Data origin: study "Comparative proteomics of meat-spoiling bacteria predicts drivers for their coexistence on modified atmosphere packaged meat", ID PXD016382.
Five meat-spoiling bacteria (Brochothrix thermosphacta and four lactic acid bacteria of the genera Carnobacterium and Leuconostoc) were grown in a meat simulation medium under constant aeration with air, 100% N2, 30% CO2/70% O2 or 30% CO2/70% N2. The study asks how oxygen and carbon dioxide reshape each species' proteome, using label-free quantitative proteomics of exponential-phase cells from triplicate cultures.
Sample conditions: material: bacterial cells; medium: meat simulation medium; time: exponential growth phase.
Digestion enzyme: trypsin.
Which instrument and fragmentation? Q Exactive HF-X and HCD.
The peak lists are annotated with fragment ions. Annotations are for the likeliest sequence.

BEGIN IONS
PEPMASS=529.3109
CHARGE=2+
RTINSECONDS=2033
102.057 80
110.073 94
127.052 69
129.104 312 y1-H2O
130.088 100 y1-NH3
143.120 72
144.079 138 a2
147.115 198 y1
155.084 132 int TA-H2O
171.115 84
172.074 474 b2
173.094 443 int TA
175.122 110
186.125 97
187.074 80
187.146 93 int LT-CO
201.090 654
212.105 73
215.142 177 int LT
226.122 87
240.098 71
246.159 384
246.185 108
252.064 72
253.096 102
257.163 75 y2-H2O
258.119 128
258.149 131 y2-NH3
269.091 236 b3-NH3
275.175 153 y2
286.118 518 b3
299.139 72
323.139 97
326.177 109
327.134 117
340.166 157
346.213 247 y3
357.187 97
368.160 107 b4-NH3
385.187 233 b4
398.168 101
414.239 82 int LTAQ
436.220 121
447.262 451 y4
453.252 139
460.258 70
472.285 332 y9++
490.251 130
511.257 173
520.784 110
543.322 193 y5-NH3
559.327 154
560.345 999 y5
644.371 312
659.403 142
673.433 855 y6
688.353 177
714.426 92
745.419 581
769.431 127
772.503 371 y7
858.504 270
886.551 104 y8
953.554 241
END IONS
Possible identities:
  NGNVILTAQK	0.99
PTMs: none | Chemical formula: C45H80N14O15 | Calculated monoisotopic mass: 1056.5928 Da | Error: +13.7 ppm | Explained intensity: 55% | Backbone bonds with an ion: 9 of 9 | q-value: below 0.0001 | Protein's organism: Leuconostoc gasicomitatum | Residues whose order the peaks leave open: none